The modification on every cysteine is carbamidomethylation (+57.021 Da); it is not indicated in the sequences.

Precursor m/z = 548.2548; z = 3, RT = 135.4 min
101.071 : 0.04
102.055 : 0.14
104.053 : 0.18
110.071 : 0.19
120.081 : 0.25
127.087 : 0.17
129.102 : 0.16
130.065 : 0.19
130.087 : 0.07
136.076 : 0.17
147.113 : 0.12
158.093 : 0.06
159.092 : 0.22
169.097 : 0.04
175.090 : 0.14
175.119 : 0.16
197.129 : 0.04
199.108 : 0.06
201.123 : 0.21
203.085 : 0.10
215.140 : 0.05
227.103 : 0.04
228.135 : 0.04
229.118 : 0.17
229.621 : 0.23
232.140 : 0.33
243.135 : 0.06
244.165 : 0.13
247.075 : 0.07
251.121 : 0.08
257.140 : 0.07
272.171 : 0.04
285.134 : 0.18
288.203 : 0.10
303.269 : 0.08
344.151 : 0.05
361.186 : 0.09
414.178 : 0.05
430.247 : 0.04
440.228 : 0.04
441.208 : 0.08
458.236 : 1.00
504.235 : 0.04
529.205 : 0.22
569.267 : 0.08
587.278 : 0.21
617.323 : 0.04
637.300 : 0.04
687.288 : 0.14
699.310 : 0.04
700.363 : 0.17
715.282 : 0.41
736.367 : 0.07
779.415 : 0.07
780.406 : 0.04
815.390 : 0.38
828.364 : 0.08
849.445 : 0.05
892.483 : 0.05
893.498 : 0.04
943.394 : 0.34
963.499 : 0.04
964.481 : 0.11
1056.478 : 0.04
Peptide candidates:
#1 HFEDWIDLEPEGR | 99%
Calculated mass: 1641.7423 Da; Neutral mass: 1641.743 Da; Order taken from the database: H1-F2
Annotation:
| m/z | ion |
|---|---|
| 175.119 | y1 |
| 232.140 | y2 |
| 361.186 | y3 |
| 458.236 | y4 |
| 229.621 | y4 2+ |
| 587.278 | y5 |
| 700.363 | y6 |
| 815.390 | y7 |
| 285.134 | b2 |
| 414.178 | b3 |
| 529.205 | b4 |
| 715.282 | b5 |
| 828.364 | b6 |
| 943.394 | b7 |
| 1056.478 | b8 |
| 158.093 | y1-NH3 |
| 440.228 | y4-H2O |
| 441.208 | y4-NH3 |
| 569.267 | y5-H2O |
| 257.140 | a2 |
| 687.288 | a5 |
| 199.108 | internal-EP-CO |
| 201.123 | internal-ID-CO |
| 215.140 | internal-LE-CO |
| 227.103 | internal-EP |
| 229.118 | internal-ID |
| 243.135 | internal-LE |
| 102.055 | imm. E |
| 110.071 | imm. H |
| 120.081 | imm. F |
| 159.092 | imm. W |

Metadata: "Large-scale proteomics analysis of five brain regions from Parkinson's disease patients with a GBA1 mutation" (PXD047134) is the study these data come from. The sample is from Homo sapiens. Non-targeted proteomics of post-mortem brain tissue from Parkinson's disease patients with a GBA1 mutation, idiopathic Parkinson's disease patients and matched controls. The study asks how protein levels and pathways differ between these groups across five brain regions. Sample details: material: brain tissue; clinical group: control. Protease: trypsin. Fragment spectra were generated by HCD and measured on Q Exactive HF.